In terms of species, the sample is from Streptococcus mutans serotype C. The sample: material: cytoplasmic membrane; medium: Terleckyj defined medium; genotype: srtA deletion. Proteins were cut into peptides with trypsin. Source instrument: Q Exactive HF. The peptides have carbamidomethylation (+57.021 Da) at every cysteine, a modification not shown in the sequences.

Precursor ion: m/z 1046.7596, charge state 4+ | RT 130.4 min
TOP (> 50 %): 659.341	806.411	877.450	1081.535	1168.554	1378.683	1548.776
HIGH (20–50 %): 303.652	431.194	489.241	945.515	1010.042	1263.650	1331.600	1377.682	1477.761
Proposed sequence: KTGWIEILGAGMVHPSVLEMSGVDSEEYSGFAFGLGQER
Certainty: 60%
Next best: anything else (40%)
Neutral mass: 4183.009 Da
Assignments: 489.241 -> y_4; 659.341 -> y_6; 806.411 -> y_7; 877.450 -> y_8; 945.515 -> b_18^2; 1010.042 -> b_19^2; 1081.535 -> y_10; 1168.554 -> y_11